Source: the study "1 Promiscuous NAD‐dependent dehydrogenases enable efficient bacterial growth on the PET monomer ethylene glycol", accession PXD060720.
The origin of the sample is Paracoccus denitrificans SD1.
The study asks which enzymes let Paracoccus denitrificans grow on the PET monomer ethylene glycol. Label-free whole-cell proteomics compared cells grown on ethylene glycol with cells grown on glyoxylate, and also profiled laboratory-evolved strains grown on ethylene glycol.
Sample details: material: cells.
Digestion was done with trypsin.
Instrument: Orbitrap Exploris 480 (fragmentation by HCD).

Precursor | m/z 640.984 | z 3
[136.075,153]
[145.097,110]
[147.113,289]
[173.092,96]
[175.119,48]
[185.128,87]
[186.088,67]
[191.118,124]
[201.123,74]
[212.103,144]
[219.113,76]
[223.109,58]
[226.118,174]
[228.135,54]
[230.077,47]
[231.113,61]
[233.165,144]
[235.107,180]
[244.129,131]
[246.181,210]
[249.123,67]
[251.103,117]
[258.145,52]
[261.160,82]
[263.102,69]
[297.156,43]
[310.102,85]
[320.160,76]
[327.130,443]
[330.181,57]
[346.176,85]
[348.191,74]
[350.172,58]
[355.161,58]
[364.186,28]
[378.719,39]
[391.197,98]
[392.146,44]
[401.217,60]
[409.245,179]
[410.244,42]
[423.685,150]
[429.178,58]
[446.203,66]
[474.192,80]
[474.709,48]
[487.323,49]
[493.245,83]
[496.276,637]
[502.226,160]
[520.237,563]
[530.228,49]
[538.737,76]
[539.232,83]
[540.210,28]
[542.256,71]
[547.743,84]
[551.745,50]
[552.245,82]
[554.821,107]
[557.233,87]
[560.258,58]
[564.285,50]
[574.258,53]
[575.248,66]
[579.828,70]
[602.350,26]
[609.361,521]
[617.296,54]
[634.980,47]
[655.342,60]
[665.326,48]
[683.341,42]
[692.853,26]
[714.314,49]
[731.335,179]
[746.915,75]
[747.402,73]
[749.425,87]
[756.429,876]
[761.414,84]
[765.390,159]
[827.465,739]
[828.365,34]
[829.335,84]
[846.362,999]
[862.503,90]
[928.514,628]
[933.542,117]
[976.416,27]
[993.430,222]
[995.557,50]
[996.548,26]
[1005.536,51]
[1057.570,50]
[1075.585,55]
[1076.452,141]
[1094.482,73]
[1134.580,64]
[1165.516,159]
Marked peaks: immonium Y = 136.075, internal TA-CO = 145.097, y1 = 147.113, internal TA = 173.092, internal AF-CO = 191.118, internal IS = 201.123, internal PN = 212.103, internal AF = 219.113, internal SY-CO = 223.109, b2-H2O = 226.118, internal ND = 230.077, internal FT-H2O = 231.113, internal FI-CO = 233.165, internal DF-CO = 235.107, b2 = 244.129, y2 = 246.181, internal FT = 249.123, internal SY = 251.103, internal FI = 261.160, internal DF = 263.102, internal FTA = 320.160, internal PND = 327.130, internal FIS-H2O = 330.181, internal ISY-H2O = 346.176, internal FIS = 348.191, internal SYV = 350.172, internal ISY = 364.186, y6 2+ = 378.719, b3 = 391.197, internal DFE = 392.146, y3 = 409.245, b7 2+ = 423.685, y4 = 496.276, b4-H2O = 502.226, b4 = 520.237, b9-H2O 2+ = 538.737, b9-NH3 2+ = 539.232, b9 2+ = 547.743, b10-H2O 2+ = 574.258, internal PNDFT = 575.248, y5 = 609.361, b5 = 617.296, prec-H2O 3+ = 634.980, b6-NH3 = 714.314, b6 = 731.335, y6 = 756.429, y7 = 827.465, b7-NH3 = 829.335, b7 = 846.362, y8 = 928.514, b8 = 993.430, y9-H2O = 1057.570, y9 = 1075.585, b9 = 1094.482, b10 = 1165.516
Top candidate: KDFEPNDFTAFISYVK
P(correct): 0.99
Next best: none in contention
Modifications: none
Elemental formula: C91H129N19O27
Calculated mass: 1919.9305 Da
Explained intensity: 78%
Backbone bonds with an ion: 14 of 15
Measured neutral mass: 1919.930 Da
Order not fixed by the main ion series: K1-D2